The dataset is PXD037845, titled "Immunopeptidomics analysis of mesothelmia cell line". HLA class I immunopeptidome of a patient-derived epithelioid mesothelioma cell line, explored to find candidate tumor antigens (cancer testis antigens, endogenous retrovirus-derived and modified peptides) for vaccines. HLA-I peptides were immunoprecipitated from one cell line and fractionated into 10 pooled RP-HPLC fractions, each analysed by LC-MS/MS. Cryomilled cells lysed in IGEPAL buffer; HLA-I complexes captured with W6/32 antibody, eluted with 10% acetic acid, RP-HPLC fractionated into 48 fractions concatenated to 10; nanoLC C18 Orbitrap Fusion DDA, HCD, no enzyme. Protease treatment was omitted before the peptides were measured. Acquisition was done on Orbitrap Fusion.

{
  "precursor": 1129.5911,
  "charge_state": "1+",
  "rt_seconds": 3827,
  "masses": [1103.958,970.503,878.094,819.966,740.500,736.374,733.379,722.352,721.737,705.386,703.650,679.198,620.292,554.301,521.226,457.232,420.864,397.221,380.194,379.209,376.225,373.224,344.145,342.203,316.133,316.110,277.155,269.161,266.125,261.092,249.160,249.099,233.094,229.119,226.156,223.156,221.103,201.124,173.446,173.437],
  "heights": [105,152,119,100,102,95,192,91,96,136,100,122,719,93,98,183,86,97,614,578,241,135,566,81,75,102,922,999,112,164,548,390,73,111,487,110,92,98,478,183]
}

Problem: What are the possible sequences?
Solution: YLVEDIQHI, 99%

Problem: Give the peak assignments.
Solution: 249.16 a2; 269.16 y2; 277.16 b2; 342.20 internal-LVE; 344.15 internal-VED; 376.23 b3; 379.21 y3-H2O; 397.22 y3; 457.23 internal-LVED; 620.29 b5; 705.39 a6; 733.38 b6; 736.37 y6-H2O

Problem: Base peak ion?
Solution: The peak at m/z 269.161 is y2: the last 2 residues (HI), charge 1+.

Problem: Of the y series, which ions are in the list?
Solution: y2 and y3.